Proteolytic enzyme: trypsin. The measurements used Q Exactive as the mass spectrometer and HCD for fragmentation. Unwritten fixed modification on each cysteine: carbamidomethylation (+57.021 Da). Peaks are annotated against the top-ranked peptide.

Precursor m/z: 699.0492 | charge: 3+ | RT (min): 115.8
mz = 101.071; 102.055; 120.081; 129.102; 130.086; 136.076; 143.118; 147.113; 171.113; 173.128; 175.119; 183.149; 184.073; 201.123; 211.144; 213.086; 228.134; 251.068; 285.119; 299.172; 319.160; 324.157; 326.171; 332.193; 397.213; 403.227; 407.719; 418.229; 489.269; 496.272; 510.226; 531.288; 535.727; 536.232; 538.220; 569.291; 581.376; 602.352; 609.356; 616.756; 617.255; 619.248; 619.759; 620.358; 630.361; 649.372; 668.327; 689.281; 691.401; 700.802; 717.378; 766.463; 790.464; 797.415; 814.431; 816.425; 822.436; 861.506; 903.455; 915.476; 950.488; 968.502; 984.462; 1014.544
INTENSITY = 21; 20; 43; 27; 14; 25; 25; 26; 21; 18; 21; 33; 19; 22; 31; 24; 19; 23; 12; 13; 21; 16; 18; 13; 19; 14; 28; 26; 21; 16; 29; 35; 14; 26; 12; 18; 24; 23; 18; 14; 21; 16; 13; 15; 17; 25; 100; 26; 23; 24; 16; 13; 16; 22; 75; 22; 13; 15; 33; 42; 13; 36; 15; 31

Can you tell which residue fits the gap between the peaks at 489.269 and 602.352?
The step is 113.083; leucine or isoleucine (L/I) has residue mass 113.084 and matches it.

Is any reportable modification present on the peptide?
No, nothing to report.

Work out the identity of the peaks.
  147.113 y1 +K
  319.160 y3 +GD
  418.229 y4 +V
  489.269 y5 +A
  602.352 y6 +I
  717.378 y7 +D
  814.431 y8 +P
  407.719 y8 2+
  915.476 y9 +T
  1014.544 y10 +V
  211.144 b2 +PL
  609.356 b6
  968.502 b11
  129.102 y1-H2O
  130.086 y1-NH3
  822.436 b9-H2O
  950.488 b11-H2O
  183.149 a2
  228.134 internal AVG
  326.171 internal PDI
  496.272 internal PDIAV
  102.055 immonium E

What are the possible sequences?
PLIEGVGSSAGIVTPDIAVGDK
Confidence: near certain, 99%
Could also be: none close

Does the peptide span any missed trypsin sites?
Missed cleavages: none.